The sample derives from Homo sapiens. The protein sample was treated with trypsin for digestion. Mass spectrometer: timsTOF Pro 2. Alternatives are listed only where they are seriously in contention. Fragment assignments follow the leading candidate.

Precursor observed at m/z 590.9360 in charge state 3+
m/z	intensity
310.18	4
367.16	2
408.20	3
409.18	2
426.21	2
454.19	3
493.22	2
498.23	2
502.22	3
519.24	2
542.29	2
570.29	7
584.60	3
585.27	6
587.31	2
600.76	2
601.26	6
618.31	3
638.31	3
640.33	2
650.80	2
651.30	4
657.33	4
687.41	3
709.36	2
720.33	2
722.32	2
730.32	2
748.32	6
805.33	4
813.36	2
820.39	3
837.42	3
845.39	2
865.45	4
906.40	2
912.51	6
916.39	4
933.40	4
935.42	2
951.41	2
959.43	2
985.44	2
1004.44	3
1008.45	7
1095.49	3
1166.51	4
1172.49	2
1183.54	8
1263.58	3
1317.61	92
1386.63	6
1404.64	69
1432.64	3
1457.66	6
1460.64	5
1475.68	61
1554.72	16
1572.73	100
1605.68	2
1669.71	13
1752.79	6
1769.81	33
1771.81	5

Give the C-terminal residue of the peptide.
The residue is lysine (K).

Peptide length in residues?
Its length is 15 residues.

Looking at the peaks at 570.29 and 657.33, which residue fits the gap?
Taking the difference yields 87.04, in agreement with serine (S), residue mass 87.03.

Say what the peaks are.
y13 1572.73
y10 1317.61
y11 1404.64
y12 1475.68
y13-H2O 1554.72
y4 570.29
y12-H2O 1457.66
p-NH3^3 585.27
int PERDYS 748.32
y11-H2O 1386.63
b11^2 601.26
y2 310.18
b9-H2O 933.40
y5 657.33
y6 820.39
b5 454.19
b4 367.16
y7 935.42
b13-H2O^2 722.32
b9 951.41
y10-NH3^2 650.80
int PERD 498.23

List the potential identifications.
[-17.0265]-QSPASPERDYSPYYK
Chance of being right: 99%
Next best: none

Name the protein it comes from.
Keratin, type I cytoskeletal 13 (KRT13, P13646), residues 143 to 157.